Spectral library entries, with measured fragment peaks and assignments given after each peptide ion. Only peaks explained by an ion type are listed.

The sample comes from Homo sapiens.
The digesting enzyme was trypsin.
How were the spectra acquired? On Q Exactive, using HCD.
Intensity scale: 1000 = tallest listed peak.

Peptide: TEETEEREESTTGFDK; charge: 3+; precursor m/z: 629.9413
  130.086 140 = y1-NH3
  147.113 226 = y1
  159.076 47 = TG internal
  203.103 1000 = a2
  213.086 121 = b2-H2O
  231.097 499 = b2
  262.140 358 = y2
  342.130 56 = b3-H2O
  409.209 133 = y3
  466.228 199 = y4
  567.273 148 = y5
  585.272 94 = y10++
  649.798 159 = y11++
  668.330 51 = y6
  755.350 47 = y7
  764.844 147 = y13++
  765.342 187 = y13++ isotope
  820.352 115 = y14-H2O++
  820.860 128 = y14-NH3++
  829.367 272 = y14++
  885.380 104 = y15-NH3++
  893.889 52 = y15++
  1511.630 97 = y13-NH3
Certainty: 99%

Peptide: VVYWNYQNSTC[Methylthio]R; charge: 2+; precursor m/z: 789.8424
  136.076 1000 = immonium Y
  159.092 207 = immonium W
  171.149 716 = a2
  199.144 527 = b2
  322.155 518 = YW-CO internal
  350.150 184 = YW internal
  362.206 125 = b3
  512.192 121 = y4
  626.242 361 = y5
  754.299 347 = y6
  917.358 471 = y7
  1031.399 855 = y8
  1217.483 338 = y9
Certainty: 99%

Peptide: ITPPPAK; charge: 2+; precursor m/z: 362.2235
  70.066 594 = immonium P
  74.060 98 = immonium T
  84.081 139 = immonium K-NH3
  86.097 1000 = immonium L/I
  129.102 190 = y1-H2O
  130.086 81 = y1-NH3
  147.112 159 = y1
  187.144 579 = a2
  215.139 169 = b2
  218.150 110 = y2
  255.157 138 = y5++
  315.202 319 = y3
  394.244 63 = y4-H2O
  412.255 742 = y4
  509.307 325 = y5
Certainty: 99%

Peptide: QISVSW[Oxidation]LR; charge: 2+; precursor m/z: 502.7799
  72.081 638 = immonium V
  84.045 181 = immonium Q-NH3
  86.097 1000 = immonium L/I
  101.071 212 = a1
  159.113 429 = SV-CO internal
  175.119 557 = y1
  187.108 73 = SV internal
  201.123 320 = IS internal
  214.155 722 = a2
  224.138 215 = b2-H2O
  225.124 118 = b2-NH3
  271.177 176 = y2-NH3
  288.203 135 = y2
  290.113 172 = SW[Oxidation] internal
  311.169 77 = b3-H2O
  312.154 114 = b3-NH3
  490.278 68 = y3
  577.308 953 = y4
  763.410 832 = y6
Certainty: 90%

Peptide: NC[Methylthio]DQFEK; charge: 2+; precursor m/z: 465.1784
  84.045 279 = immonium E-H2O
  84.081 788 = immonium K-NH3
  87.056 590 = a1
  88.040 1000 = immonium D
  101.072 292 = immonium Q
  102.055 258 = immonium E
  120.081 311 = immonium F
  129.102 858 = y1-H2O
  130.086 545 = y1-NH3
  147.113 820 = y1
  258.145 705 = y2-H2O
  276.155 264 = y2
  423.224 296 = y3
  534.254 312 = y4-NH3
Certainty: 90%